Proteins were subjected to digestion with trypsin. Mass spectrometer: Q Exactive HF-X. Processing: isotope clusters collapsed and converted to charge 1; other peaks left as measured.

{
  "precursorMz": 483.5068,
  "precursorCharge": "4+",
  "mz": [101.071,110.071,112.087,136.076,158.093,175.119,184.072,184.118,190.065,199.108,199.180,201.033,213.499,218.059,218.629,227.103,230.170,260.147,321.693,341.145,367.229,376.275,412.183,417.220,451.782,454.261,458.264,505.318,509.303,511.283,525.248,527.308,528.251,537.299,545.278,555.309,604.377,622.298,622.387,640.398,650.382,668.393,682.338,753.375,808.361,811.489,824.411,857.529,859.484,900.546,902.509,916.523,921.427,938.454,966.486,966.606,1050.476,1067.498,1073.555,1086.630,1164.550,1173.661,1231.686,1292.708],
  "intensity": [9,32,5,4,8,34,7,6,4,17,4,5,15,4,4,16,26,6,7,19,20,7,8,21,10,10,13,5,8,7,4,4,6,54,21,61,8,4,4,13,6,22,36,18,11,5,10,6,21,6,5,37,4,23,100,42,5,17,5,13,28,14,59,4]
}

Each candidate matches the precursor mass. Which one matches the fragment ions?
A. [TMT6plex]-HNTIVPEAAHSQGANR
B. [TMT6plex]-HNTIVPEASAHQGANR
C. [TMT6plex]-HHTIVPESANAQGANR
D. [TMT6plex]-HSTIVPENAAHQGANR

[TMT6plex]-HSTIVPENAAHQGANR, listed as D. b and y ions matched: 5 for A, 7 for B, 5 for C and 14 for D.

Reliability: 99%
Marked peaks: 101.071 Q immonium | 110.071 H immonium | 112.087 R-NH3 immonium | 158.093 y1-NH3 | 175.119 y1 | 184.118 b1 2+ | 199.108 int(PE-CO) | 218.629 b2-H2O 2+ | 227.103 int(PE) | 230.170 tag ion | 341.145 int(PEN) | 367.229 b1 | 412.183 int(PENA) | 417.220 y4 | 454.261 b2 | 525.248 y10-H2O 2+ | 528.251 y5-NH3 | 537.299 b3-H2O | 545.278 y5 | 555.309 b3 | 640.398 a4 | 650.382 b4-H2O | 668.393 b4 | 682.338 y6 | 753.375 y7 | 824.411 y8 | 921.427 y9-NH3 | 938.454 y9 | 1050.476 y10-NH3 | 1067.498 y10 | 1164.550 y11